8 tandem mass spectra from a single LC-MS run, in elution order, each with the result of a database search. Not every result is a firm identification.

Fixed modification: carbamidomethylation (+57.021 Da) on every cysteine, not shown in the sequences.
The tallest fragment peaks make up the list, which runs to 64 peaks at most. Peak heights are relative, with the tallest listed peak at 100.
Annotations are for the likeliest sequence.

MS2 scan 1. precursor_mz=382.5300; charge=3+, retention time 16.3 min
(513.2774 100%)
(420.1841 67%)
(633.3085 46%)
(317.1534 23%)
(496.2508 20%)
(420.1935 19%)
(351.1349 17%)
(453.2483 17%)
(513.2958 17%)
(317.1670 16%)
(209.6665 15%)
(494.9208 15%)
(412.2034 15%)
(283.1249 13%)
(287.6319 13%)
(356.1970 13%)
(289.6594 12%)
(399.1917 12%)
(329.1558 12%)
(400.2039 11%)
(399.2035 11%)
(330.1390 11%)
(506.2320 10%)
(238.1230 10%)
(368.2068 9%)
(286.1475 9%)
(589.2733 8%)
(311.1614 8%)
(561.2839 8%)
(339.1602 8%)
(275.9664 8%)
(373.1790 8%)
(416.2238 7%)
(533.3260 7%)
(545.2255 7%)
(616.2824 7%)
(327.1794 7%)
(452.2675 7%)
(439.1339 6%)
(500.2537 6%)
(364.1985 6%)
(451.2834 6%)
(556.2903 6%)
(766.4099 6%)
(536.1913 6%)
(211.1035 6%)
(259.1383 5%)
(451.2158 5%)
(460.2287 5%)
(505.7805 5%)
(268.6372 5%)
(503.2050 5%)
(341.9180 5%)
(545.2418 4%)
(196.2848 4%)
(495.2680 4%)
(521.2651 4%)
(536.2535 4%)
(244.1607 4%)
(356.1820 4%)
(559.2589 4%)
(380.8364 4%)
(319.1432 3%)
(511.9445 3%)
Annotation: nothing assigned
Proposed peptide: no confident match

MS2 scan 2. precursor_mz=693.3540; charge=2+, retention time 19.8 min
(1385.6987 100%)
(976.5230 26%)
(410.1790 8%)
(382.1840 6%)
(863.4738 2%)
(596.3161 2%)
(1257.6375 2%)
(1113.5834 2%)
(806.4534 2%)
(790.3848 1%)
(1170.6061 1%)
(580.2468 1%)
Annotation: nothing assigned
Proposed peptide: not identified

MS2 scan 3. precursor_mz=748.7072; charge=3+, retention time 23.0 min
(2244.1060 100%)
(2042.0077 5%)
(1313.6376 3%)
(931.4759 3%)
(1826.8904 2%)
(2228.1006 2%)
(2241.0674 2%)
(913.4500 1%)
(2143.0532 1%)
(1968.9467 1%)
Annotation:
931.4759 → y_8
1826.8904 → y_16
2042.0077 → y_18 +SK
2143.0532 → y_19 +T
1313.6376 → b_12
1968.9467 → b_18
2244.1060 → precursor
Proposed peptide: TTSKAELQTHSEPQITTDEK, 90%
Modified residues: none
Elemental formula: C93H154N26O38
Calculated mass: 2243.0917 Da
Error: +3.6 ppm
Species: Chryseobacterium nematophagum

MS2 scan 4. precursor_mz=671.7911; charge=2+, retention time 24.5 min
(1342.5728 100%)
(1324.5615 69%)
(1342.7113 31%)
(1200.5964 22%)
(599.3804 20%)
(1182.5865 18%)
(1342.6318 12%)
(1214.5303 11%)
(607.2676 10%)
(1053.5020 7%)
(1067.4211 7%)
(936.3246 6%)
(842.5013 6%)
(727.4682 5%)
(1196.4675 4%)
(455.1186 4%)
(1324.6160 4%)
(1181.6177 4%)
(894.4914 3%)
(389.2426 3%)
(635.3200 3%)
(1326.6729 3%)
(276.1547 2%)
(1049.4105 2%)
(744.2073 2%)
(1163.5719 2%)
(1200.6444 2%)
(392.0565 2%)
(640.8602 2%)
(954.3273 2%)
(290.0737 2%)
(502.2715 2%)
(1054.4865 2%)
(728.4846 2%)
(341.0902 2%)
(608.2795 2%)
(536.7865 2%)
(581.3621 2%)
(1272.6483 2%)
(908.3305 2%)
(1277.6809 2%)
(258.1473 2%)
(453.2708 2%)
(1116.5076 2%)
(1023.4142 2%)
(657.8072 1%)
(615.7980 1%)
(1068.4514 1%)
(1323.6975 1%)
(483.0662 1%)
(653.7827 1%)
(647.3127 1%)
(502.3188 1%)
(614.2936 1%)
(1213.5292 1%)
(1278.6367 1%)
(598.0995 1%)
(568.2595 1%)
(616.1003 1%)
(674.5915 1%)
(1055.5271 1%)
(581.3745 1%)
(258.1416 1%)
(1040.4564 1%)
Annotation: nothing assigned
Proposed peptide: unassigned

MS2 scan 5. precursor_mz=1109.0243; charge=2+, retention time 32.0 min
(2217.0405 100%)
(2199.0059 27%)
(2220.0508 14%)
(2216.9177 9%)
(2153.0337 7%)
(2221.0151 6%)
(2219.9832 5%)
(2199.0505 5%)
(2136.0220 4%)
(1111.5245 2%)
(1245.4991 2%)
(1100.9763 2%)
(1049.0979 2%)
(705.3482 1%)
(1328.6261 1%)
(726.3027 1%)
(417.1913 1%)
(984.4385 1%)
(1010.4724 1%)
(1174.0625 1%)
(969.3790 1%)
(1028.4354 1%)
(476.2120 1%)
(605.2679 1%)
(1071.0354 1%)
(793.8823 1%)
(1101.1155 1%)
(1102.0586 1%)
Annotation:
605.2679 → b_6-17
2217.0405 → precursor
Proposed peptide: QLGADHVIISTDDSQM(ox)EDVK, 60%

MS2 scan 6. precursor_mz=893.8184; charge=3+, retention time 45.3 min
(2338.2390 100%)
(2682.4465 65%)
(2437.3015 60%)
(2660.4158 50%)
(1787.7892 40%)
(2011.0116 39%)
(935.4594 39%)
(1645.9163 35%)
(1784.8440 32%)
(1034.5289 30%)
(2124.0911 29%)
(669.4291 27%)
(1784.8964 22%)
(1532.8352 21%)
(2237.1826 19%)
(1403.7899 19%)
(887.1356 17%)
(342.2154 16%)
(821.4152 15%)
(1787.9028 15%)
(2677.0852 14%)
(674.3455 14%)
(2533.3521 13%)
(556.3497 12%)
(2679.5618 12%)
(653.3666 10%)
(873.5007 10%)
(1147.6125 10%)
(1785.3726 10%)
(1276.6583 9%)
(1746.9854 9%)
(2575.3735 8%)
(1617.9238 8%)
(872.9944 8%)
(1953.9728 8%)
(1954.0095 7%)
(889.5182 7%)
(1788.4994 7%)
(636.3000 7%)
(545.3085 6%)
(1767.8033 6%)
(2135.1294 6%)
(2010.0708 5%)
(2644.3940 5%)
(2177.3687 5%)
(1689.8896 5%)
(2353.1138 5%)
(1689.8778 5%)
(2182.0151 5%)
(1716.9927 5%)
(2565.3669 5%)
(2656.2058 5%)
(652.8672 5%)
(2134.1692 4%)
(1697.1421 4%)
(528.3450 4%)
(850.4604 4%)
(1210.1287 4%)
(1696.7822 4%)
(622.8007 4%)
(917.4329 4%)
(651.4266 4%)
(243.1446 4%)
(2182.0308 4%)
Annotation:
545.3085 → y_5
674.3455 → y_6 +E
821.4152 → y_7 +F
935.4594 → y_8 +N
1034.5289 → y_9 +V
1147.6125 → y_10 +I
1276.6583 → y_11 +E
1689.8778 → y_15
1954.0095 → y_17 +YT
2011.0116 → y_18 +G
2124.0911 → y_19 +I
2237.1826 → y_20 +L
2338.2390 → y_21 +T
2437.3015 → y_22 +V
2565.3669 → y_23 +K
243.1446 → b_2 +NK
342.2154 → b_3 +V
556.3497 → b_5 +TL
669.4291 → b_6 +I
889.5182 → b_8 +GY
652.8672 → b_12^2+
1403.7899 → b_13 +V
1532.8352 → b_14 +E
1645.9163 → b_15 +I
872.9944 → b_16^2+ +V
2135.1294 → b_19 +NFE
2533.3521 → b_23
917.4329 → y_8-18
1210.1287 → y_22-18^2+
651.4266 → b_6-18
1617.9238 → a_15
873.5007 → b_16^2+ isotope
Proposed peptide: NKVTLIGYTGKEVEIVNFENGNIK, 99%
Modified residues: none
Elemental formula: C120H195N31O38
Calculated mass: 2678.4279 Da
Error: +2.0 ppm
Species: Chryseobacterium nematophagum

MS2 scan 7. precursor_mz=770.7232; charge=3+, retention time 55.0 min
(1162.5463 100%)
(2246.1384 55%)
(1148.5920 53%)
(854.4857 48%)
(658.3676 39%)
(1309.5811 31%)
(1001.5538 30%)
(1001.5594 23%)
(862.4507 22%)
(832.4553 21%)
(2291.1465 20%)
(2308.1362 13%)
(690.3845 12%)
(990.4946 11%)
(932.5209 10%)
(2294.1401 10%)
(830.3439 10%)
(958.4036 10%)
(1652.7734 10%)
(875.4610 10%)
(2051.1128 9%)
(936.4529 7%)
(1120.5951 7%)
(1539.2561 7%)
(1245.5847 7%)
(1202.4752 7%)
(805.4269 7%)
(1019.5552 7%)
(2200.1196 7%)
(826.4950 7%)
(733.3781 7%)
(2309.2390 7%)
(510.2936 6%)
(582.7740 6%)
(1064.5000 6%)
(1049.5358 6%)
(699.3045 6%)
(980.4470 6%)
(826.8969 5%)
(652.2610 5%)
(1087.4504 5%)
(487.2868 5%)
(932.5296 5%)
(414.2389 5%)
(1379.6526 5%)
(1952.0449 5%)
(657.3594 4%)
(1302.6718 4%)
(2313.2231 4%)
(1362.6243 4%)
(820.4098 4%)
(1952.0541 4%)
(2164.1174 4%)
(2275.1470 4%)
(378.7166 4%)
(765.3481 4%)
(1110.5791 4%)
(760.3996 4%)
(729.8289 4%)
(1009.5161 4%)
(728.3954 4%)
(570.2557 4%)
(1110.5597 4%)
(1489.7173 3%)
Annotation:
690.3845 → y_6
936.4529 → y_8 +DM
1162.5463 → y_10 +PE
1309.5811 → y_11 +M(ox)
1652.7734 → y_14 +PVF
826.8969 → y_14^2+
658.3676 → b_6
854.4857 → b_8 +PV
1001.5594 → b_9 +F
1148.5920 → b_10 +M(ox)
1489.7173 → b_13 +PED
1245.5847 → y_11-64
826.4950 → a_8
1120.5951 → a_10
Proposed peptide: FGRPTVPVFM(ox)PEDMPFEIGK, 90%
Modified residues: oxidation on M10
Elemental formula: C107H160N24O29S2
Calculated mass: 2309.1224 Da
Error: +11.0 ppm

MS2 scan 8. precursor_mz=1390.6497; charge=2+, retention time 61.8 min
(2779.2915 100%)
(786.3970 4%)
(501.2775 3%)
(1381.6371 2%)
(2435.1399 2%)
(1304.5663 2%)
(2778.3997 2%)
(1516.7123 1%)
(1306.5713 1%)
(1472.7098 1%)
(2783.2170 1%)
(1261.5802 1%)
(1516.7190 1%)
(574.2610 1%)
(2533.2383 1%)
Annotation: nothing assigned
Proposed peptide: no peptide assigned

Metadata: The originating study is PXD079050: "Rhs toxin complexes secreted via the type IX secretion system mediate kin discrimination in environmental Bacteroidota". The sample is from Chryseobacterium nematophagum. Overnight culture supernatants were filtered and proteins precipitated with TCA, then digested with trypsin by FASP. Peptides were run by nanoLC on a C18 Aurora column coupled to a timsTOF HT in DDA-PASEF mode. Conditions of this sample: material: culture supernatant (secreted proteins); time: overnight culture; extract: TCA precipitation. The peptides result from digestion with trypsin. The instrument was timsTOF HT.